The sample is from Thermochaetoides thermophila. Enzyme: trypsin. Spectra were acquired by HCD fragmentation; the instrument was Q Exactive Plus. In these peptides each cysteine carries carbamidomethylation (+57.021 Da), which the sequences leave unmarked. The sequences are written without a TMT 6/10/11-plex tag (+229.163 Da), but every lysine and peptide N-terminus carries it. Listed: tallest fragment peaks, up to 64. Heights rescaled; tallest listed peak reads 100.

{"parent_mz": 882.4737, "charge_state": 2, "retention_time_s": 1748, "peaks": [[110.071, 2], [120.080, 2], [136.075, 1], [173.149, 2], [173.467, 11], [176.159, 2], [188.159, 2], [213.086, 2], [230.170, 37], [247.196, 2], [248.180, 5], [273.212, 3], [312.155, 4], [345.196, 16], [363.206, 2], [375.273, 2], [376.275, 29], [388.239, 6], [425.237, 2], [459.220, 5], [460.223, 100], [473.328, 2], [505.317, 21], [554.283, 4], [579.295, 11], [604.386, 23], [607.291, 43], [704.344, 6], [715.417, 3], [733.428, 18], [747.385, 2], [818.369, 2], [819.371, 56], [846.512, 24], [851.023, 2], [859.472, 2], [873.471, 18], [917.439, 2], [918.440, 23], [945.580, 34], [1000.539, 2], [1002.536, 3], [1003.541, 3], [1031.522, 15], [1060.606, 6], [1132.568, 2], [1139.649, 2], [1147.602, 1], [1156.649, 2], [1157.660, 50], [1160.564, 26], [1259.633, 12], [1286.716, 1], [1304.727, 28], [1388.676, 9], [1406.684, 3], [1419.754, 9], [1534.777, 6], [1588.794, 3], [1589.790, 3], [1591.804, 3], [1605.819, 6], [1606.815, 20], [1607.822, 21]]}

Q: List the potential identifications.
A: DDFPDVLEVEK 99%

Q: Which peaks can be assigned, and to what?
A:
b2	460.223
b5	819.371
y8	1157.660
b3	607.291
whole tag	230.170
y6	945.580
y1	376.275
y9	1304.727
b8	1160.564
y5	846.512
b6	918.440
y3	604.386
y2	505.317
y4	733.428
parent-H2O(2+)	873.471
b1	345.196
b7	1031.522
b9	1259.633
a3	579.295
b10	1388.676
y10	1419.754
y7	1060.606
b4	704.344
FPDV internal	459.220
PDV internal	312.155
PDVLE internal	554.283
y4-H2O	715.417
a8	1132.568
PD internal	213.086
y8-H2O	1139.649
immonium F	120.080
PDVL internal	425.237
y9-H2O	1286.716

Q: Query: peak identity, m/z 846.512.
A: At m/z 846.512 the ion is y5, which denotes the last 5 residues (LEVEK), charge 1+.